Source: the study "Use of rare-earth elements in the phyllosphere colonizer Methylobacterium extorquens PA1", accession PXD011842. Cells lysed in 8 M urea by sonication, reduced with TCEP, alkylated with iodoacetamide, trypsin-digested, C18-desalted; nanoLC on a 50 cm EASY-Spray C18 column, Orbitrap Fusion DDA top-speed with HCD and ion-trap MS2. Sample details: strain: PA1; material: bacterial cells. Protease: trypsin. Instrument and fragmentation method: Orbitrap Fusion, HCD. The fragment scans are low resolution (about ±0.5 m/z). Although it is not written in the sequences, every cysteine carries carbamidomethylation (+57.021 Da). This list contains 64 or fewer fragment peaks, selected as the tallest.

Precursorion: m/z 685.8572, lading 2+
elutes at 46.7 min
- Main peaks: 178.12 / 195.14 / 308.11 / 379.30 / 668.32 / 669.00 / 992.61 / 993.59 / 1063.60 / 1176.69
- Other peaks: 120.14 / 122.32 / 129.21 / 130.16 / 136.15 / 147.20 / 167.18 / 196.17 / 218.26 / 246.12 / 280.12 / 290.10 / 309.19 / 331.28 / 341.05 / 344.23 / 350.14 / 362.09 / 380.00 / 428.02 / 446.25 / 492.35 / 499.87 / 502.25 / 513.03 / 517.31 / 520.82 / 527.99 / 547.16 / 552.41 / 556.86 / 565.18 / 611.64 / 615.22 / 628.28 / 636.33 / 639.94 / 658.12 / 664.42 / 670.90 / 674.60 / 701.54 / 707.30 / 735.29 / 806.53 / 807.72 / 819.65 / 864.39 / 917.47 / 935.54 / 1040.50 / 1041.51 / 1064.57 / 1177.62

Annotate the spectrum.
{"147.20": "y1 +K", "218.26": "y2 +A", "331.28": "y3 +L", "446.25": "y4 +D", "517.31": "y5 +A", "664.42": "y6 +F", "806.53": "y8 +AA", "935.54": "y9 +E", "992.61": "y10 +G", "1063.60": "y11 +A", "1176.69": "y12 +L", "195.14": "b2 +GH", "308.11": "b3 +L", "379.30": "b4 +A", "565.18": "b6 +GE", "636.33": "b7 +A", "707.30": "b8 +A", "1040.50": "b11 +FAD", "129.21": "y1-H2O", "917.47": "y9-H2O", "178.12": "b2-NH3", "290.10": "b3-H2O", "167.18": "a2", "120.14": "immonium F", "807.72": "y8 isotope", "993.59": "y10 isotope", "1064.57": "y11 isotope", "1177.62": "y12 isotope"}

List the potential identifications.
1. GHLAGEAAFADLAK (prob. 0.99)

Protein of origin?
Tungsten-containing formylmethanofuran dehydrogenase, subunit B (Mext_1827, A0ABF7PFG9), residues 159 to 172.

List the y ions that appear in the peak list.
y1, y2, y3, y4, y5, y6, y8, y9, y10, y11 and y12.